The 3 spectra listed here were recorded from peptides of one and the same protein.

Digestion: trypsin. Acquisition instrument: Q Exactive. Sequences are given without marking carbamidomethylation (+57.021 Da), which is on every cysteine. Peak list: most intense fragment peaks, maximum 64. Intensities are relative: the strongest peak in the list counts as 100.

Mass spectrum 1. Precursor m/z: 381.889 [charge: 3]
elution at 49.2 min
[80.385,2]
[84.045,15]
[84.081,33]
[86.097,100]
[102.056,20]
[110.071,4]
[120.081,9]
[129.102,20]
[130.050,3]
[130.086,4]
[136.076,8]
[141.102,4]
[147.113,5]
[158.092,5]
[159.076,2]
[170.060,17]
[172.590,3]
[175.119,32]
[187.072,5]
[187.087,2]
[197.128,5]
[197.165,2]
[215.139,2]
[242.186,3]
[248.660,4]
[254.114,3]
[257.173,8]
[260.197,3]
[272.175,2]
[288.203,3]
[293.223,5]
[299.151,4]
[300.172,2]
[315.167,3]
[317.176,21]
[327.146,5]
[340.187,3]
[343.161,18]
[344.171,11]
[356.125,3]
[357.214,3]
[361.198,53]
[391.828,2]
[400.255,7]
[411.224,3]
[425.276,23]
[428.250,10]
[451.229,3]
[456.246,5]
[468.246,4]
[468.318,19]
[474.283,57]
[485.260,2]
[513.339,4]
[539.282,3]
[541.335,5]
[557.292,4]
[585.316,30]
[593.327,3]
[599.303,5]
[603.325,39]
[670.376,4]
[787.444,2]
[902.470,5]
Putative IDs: {"LKDALELWR": 0.98}
Peak annotations: [(86.097, "imm(L/I)"), (474.283, "y3"), (361.198, "y2"), (603.325, "y4"), (84.081, "imm(K-NH3)"), (175.119, "y1"), (585.316, "y4-H2O"), (102.056, "imm(E)"), (84.045, "imm(E-H2O)"), (344.171, "y2-NH3"), (428.250, "b4"), (400.255, "a4"), (541.335, "b5"), (158.092, "y1-NH3"), (187.072, "DA internal"), (902.470, "y7"), (670.376, "b6"), (513.339, "a5"), (242.186, "b2"), (411.224, "b4-NH3"), (340.187, "b3-NH3"), (357.214, "b3"), (172.590, "y2-NH3++"), (315.167, "KDA internal"), (272.175, "LW-CO internal"), (300.172, "LW internal"), (787.444, "y6"), (159.076, "DA-CO internal")]

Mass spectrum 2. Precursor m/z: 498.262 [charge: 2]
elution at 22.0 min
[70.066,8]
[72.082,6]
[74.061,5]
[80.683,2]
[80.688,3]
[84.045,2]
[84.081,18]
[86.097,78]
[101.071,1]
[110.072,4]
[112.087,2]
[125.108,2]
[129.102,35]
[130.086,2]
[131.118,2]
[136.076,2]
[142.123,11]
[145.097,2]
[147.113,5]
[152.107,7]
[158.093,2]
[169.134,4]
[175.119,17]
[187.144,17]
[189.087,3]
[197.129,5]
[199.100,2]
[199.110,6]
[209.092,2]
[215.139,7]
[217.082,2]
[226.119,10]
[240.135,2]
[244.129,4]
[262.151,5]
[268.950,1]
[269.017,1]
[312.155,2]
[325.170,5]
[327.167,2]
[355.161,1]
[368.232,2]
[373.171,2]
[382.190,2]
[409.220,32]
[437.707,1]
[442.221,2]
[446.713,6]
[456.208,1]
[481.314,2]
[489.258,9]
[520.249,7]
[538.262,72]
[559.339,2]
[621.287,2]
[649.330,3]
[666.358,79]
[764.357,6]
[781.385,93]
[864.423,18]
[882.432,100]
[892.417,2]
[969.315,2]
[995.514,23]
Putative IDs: {"LTDKEFSR": 0.99}
Peak annotations: [(882.432, "y7"), (781.385, "y6"), (666.358, "y5"), (86.097, "imm(L/I)"), (538.262, "y4"), (409.220, "y3"), (995.514, "p"), (864.423, "y7-H2O"), (84.081, "imm(K-NH3)"), (175.119, "y1"), (187.144, "a2"), (489.258, "p-H2O++"), (520.249, "y4-H2O"), (215.139, "b2"), (764.357, "y6-NH3"), (325.170, "y5-NH3++"), (197.129, "b2-H2O"), (262.151, "y2"), (74.061, "imm(T)"), (244.129, "DK internal"), (189.087, "TD-CO internal"), (649.330, "y5-NH3"), (382.190, "y6-H2O++"), (217.082, "TD internal"), (84.045, "imm(E-H2O)"), (112.087, "imm(R-NH3)"), (312.155, "b3-H2O"), (158.093, "y1-NH3"), (373.171, "DKE internal"), (355.161, "DKE-H2O internal")]

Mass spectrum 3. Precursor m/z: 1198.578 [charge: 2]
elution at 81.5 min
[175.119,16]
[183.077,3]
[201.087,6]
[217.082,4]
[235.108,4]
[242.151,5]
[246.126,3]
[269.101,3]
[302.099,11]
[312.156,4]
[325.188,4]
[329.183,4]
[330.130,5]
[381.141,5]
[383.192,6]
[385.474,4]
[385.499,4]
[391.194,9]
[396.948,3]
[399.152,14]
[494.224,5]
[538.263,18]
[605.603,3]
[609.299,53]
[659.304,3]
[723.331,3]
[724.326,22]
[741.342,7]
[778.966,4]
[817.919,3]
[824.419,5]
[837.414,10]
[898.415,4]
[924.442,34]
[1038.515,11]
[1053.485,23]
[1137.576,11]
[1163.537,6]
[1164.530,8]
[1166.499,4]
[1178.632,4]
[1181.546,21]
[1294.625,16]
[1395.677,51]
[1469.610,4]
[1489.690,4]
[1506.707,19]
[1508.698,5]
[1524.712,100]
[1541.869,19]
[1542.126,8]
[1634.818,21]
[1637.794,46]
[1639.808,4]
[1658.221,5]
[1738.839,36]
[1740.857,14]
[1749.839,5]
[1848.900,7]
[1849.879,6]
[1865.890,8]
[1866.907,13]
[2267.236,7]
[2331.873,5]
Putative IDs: {"EAESLQTIETLQESIDAFTDR": 0.99}
Peak annotations: [(1524.712, "y13"), (609.299, "y5"), (1395.677, "y12"), (1637.794, "y14"), (1738.839, "y15"), (924.442, "y8"), (1053.485, "y9"), (724.326, "y6"), (1181.546, "y10"), (1506.707, "y13-H2O"), (538.263, "y4"), (1294.625, "y11"), (175.119, "y1"), (399.152, "b4-H2O"), (1866.907, "y16"), (837.414, "y7"), (391.194, "y3"), (1848.900, "y16-H2O"), (741.342, "b7-H2O"), (1849.879, "y16-NH3"), (1163.537, "y10-H2O"), (201.087, "b2"), (242.151, "LQ internal"), (330.130, "b3"), (217.082, "ES internal"), (329.183, "SLQ internal"), (183.077, "b2-H2O")]

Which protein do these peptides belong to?
Nuclease SbcCD subunit C (sbcC, A0AAE6M7S3, Treponema phagedenis).

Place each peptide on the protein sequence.
LTDKEFSR (141-148), EAESLQTIETLQESIDAFTDR (396-416), LKDALELWR (423-431).

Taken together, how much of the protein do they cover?
A total of 38 of 1029 residues (4%).